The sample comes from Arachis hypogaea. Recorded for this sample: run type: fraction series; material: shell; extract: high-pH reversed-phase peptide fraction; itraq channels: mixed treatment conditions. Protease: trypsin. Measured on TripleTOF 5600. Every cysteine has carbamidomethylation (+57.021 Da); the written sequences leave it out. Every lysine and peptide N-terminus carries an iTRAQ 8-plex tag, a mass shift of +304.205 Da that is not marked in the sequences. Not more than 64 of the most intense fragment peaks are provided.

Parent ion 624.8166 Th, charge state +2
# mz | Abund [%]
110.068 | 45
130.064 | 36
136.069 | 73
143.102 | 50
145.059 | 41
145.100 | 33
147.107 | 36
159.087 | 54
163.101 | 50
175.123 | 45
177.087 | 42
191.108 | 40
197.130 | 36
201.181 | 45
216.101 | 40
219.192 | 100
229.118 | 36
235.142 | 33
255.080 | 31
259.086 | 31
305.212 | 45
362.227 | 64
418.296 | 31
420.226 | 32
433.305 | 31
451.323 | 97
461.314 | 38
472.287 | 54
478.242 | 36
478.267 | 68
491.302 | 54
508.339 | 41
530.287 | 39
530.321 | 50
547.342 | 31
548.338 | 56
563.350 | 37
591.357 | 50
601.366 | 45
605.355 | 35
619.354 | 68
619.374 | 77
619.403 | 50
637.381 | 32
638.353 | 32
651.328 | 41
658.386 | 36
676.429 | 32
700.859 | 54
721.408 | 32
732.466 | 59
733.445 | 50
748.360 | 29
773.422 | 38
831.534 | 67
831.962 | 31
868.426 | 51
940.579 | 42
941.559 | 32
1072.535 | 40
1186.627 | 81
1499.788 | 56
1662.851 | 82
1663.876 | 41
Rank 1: WFTEFGSA, 0.85; anything else, 0.15
PTMs: only the fixed ones | Calculated mass: 1247.6129 Da | Error: +4.6 ppm | Explained intensity: 10% | Neutral mass: 1247.619 Da
Ions assigned: 177.087 (y2), 491.302 (b1), 638.353 (b2), 1072.535 (b6), 216.101 (y3-H2O), 721.408 (b3-H2O), 305.212 (intact tag)